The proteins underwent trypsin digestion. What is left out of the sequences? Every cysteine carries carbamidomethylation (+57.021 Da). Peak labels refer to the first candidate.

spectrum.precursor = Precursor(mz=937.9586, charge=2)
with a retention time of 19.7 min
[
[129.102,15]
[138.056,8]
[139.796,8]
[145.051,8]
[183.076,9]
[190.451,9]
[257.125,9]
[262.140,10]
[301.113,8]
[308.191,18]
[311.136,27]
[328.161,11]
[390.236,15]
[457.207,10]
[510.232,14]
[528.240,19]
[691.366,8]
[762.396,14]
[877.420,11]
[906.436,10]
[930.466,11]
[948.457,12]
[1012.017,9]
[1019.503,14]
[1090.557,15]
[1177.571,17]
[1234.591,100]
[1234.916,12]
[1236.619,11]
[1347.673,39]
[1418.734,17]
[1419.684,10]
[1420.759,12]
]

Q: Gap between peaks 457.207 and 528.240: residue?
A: A gap of 71.033 fits alanine (A), residue mass 71.037.

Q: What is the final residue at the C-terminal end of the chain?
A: K = lysine.

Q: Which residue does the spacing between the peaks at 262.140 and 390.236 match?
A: The residue matching the gap of 128.096 is lysine (K), residue mass 128.095.

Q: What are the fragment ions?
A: y2 +N[Deamidated]K = 262.140; y3 +K = 390.236; y6 +TEA = 691.366; y7 +A = 762.396; y8 +D = 877.420; y9 +A = 948.457; y10 +A = 1019.503; y11 +A = 1090.557; y12 +S = 1177.571; y13 +G = 1234.591; y14 +L = 1347.673; y15 +A = 1418.734; b4 = 457.207; b5 +A = 528.240; y1-H2O = 129.102; y9-H2O = 930.466; b2-H2O = 183.076; b3-H2O = 311.136; b5-H2O = 510.232; int. QQ = 257.125; int. AQQ = 328.161

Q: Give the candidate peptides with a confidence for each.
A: EAQQALGSAAADATEAKN[Deamidated]K, 0.98

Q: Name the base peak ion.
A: Peak at m/z 1234.591, assigned y13: the last 13 residues (GSAAADATEAKNK), charge 1+.

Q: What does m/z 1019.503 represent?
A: It is y10 at m/z 1019.503: the last 10 residues (AADATEAKNK), charge 1+.